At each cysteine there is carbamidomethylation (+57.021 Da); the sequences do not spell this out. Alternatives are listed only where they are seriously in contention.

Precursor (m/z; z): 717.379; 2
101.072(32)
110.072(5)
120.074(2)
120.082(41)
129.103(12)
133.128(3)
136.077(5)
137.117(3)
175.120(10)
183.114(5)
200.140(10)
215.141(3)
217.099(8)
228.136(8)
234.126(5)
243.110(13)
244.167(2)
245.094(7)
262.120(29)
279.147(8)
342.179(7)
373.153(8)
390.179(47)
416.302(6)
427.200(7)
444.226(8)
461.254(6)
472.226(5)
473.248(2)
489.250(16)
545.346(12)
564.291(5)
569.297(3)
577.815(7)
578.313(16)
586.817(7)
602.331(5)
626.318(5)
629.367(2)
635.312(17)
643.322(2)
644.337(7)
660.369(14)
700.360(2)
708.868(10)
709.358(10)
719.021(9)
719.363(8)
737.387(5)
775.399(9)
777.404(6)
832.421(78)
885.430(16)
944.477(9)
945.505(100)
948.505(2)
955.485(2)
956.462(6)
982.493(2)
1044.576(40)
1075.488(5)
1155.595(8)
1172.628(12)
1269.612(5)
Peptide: FNQVLGDDEKLR
Chance of being right: 99%
Chemical formula: C62H100N18O21 | Intensity explained: 74% | Cleavages seen: 9 of 11 | From protein: Sister chromatid cohesion protein PDS5 homolog A (PDS5A, Q29RF7) | Organism: Homo sapiens | Measured neutral mass: 1432.743 Da | Order not fixed by the main ion series: F1-N2, K10-L11
Peak labels:
101.072(32) imm(Q)
110.072(5) none
120.074(2) none
120.082(41) imm(F)
129.103(12) none
133.128(3) none
136.077(5) none
137.117(3) none
175.120(10) y1
183.114(5) none
200.140(10) int(QV-CO)
215.141(3) none
217.099(8) none
228.136(8) int(QV)
234.126(5) a2
243.110(13) int(NQ)
244.167(2) none
245.094(7) b2-NH3
262.120(29) b2
279.147(8) none
342.179(7) int(NQV)
373.153(8) b3-NH3
390.179(47) b3
416.302(6) y3
427.200(7) none
444.226(8) none
461.254(6) a4
472.226(5) b4-NH3
473.248(2) y8²⁺
489.250(16) b4
545.346(12) y4
564.291(5) none
569.297(3) none
577.815(7) y10-H2O²⁺
578.313(16) y10-NH3²⁺
586.817(7) y10²⁺
602.331(5) b5
626.318(5) none
629.367(2) none
635.312(17) none
643.322(2) none
644.337(7) none
660.369(14) y5
700.360(2) none
708.868(10) prec-NH3²⁺
709.358(10) none
719.021(9) none
719.363(8) none
737.387(5) none
775.399(9) y6
777.404(6) none
832.421(78) y7
885.430(16) none
944.477(9) none
945.505(100) y8
948.505(2) none
955.485(2) none
956.462(6) none
982.493(2) none
1044.576(40) y9
1075.488(5) none
1155.595(8) y10-NH3
1172.628(12) y10
1269.612(5) none

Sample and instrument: The biological source of the sample is Homo sapiens. The sample: extract: whole proteome; method: triplex SILAC (light/medium/heavy), basic reversed-phase fractionation, Q Exactive; silac mix: light DMSO, medium lenalidomide 1 uM, heavy lenalidomide 10 uM; fraction: 20. Digestion protease: trypsin. Fragmented by HCD.